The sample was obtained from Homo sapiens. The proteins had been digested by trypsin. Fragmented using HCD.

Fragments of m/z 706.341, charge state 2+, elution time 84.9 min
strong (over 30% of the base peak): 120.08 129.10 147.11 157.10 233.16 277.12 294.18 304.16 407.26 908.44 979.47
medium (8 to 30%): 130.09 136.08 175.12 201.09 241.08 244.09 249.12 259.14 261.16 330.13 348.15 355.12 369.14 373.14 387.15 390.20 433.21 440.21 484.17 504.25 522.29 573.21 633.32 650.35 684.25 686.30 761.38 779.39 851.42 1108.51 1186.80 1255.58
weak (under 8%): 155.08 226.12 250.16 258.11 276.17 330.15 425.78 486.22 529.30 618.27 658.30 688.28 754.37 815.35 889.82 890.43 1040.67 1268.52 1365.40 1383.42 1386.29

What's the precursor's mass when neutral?
1410.667 Da, obtained as 2 × (m/z − 1.00728).

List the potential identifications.
[+43.0058]-LFEAEEQDLFK
Estimated confidence: very high, 99%

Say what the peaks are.
y1 at 147.11, y2 at 294.18, y3 at 407.26, y4 at 522.29, y5 at 650.35, y6 at 779.39, y6^2 at 390.20, y7 at 908.44, y8 at 979.47, y9 at 1108.51, y10 at 1255.58, b1 at 157.10, b2 at 304.16, b3 at 433.21, b4 at 504.25, y1-17 at 130.09, y5-17 at 633.32, y6-18 at 761.38, y7-18 at 890.43, a1 at 129.10, a2 at 276.17, internal-EA at 201.09, internal-LF-28 at 233.16, internal-QD at 244.09, internal-FE-28 at 249.12, internal-EQ at 258.11, internal-LF at 261.16, internal-FE at 277.12, internal-EAE at 330.13, internal-FEA-18 at 330.15, internal-FEA at 348.15, internal-EQD-18 at 355.12, internal-EEQ-18 at 369.14, internal-EQD at 373.14, internal-EEQ at 387.15, internal-EQDL at 486.22, imm. F at 120.08